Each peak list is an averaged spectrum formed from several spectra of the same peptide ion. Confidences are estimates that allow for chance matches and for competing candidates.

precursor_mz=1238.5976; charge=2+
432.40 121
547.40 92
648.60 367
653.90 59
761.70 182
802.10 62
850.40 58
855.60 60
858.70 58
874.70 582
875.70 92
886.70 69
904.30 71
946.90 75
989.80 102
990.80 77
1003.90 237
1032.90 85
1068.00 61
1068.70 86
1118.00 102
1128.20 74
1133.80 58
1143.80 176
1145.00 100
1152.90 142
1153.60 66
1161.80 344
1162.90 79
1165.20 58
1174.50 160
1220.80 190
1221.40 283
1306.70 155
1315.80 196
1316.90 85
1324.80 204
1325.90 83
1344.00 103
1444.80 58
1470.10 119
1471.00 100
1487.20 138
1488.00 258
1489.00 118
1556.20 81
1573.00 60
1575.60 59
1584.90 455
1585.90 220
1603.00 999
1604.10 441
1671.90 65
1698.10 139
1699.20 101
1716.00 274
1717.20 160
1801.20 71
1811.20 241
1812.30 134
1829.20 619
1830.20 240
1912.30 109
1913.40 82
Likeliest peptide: ELVENYRQEYYDLITDVEGK
Certainty: firm
Other possibilities: none
Mods: none
Calculated mass: 2475.1805 Da
Share of listed intensity explained: 84%
Cleavages seen: 14 of 19
From protein: Apolipoprotein B (APOB, P11682)
Taxon: Gallus gallus
Residues whose order the peaks leave open: V3-E4, Y6-R7, V17-K20
Interpreted peaks:
- b(12), 1603.00
- b(14), 1829.20
- y(8), 874.70
- b(12)-18, 1584.90
- b(12) isotope, 1604.10
- y(6), 648.60
- b(9), 1161.80
- b(13), 1716.00
- b(11), 1488.00
- b(14)-18, 1811.20
- b(14) isotope, 1830.20
- y(16)^2+, 1003.90
- b(10), 1324.80
- y(11), 1315.80
- y(7), 761.70
- b(9)-18, 1143.80
- b(13) isotope, 1717.20
- y(19)^2+, 1174.50
- b(10)-18, 1306.70
- y(10), 1152.90
- b(13)-18, 1698.10
- b(14)-18 isotope, 1812.30
- y(4), 432.40
- b(11)-18, 1470.10
- b(11) isotope, 1489.00
- b(15)-18, 1912.30
- y(9), 989.80
- y(18)^2+, 1118.00
- b(13)-18 isotope, 1699.20
- b(9)-18 isotope, 1145.00
- b(11)-18 isotope, 1471.00
- y(5), 547.40
- y(8) isotope, 875.70
- y(11) isotope, 1316.90
- b(8), 1032.90
- b(10) isotope, 1325.90
- b(15)-18 isotope, 1913.40
- b(9) isotope, 1162.90
- y(9) isotope, 990.80
- y(15)^2+, 946.90
- a(14), 1801.20
- b(7)-18, 886.70
- b(12)^2+, 802.10
- y(13), 1573.00
- b(13)^2+, 858.70
- y(12), 1444.80
- a(9), 1133.80

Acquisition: The sample was sourced from Gallus gallus. Fragmented by CID. The fragment scans are low resolution (about ±0.5 m/z).